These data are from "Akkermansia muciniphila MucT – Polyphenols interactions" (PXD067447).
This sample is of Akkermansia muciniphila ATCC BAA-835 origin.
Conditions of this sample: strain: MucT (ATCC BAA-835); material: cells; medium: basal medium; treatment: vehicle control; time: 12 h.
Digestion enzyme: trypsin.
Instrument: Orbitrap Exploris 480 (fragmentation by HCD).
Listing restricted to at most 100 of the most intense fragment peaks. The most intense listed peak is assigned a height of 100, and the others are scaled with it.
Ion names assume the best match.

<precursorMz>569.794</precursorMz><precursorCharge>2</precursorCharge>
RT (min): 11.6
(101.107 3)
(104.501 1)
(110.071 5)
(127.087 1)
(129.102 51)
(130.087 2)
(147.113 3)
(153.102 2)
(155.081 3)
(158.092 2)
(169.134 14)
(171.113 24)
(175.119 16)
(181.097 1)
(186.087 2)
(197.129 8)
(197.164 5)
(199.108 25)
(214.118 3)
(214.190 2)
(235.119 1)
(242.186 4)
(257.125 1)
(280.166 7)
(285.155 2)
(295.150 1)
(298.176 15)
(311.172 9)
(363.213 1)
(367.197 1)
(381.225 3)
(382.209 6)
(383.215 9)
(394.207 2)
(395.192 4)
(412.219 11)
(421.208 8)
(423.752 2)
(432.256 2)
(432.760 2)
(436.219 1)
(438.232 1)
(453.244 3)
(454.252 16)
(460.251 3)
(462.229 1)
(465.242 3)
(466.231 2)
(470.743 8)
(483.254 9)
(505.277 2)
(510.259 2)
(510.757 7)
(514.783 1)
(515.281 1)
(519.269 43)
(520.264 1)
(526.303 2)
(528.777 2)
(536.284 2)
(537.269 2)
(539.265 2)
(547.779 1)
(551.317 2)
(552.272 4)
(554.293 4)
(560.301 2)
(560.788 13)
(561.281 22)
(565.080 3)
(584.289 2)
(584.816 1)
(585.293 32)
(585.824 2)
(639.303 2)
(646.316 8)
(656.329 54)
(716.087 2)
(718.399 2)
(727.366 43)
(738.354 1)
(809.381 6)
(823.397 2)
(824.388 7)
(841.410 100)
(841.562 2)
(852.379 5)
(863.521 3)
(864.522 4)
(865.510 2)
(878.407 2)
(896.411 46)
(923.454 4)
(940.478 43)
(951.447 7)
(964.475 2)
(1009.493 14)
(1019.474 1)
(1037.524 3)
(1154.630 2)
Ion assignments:
- y1, 175.119
- y3, 383.215
- y4, 454.252
- y5, 585.293
- y6, 656.329
- y7, 727.366
- y8, 841.410
- y8 2+, 421.208
- y9, 940.478
- y9 2+, 470.743
- y10, 1037.524
- y10 2+, 519.269
- b2, 199.108
- b3, 298.176
- b4, 412.219
- b5, 483.254
- b6, 554.293
- b10, 964.475
- y1-NH3, 158.092
- y2-NH3, 295.150
- y6-NH3, 639.303
- y8-NH3, 824.388
- y9-NH3, 923.454
- y9-NH3 2+, 462.229
- y10-NH3 2+, 510.757
- b2-H2O, 181.097
- b3-H2O, 280.166
- b4-H2O, 394.207
- b4-NH3, 395.192
- b5-H2O, 465.242
- b5-NH3, 466.231
- b6-H2O, 536.284
- b6-NH3, 537.269
- b8-H2O, 738.354
- a2, 171.113
- parent-H2O 2+, 560.788
- parent-NH3 2+, 561.281
- internal-PV-CO, 169.134
- internal-NA, 186.087
- internal-PV, 197.129
- internal-VN, 214.118
- internal-NAA, 257.125
- internal-VNA, 285.155
- internal-PVN, 311.172
- internal-PVNA, 382.209
- internal-PVNAA, 453.244
- internal-PVNAAM, 584.289
- H immonium, 110.071
Top candidate: TPVNAAMAAHR [secure, 99%]
Chemical formula: C47H79N17O14S
Share of listed intensity explained: 72%
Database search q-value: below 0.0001
Taxon: Akkermansia muciniphila
Residues the ladder does not order: A9-H10
Further peaks fit a co-eluting peptide: KISYGEGVER (2+), giving b2 242.186, y4 460.251, y6 646.316, y7 809.381, y8 896.411, y9 1009.493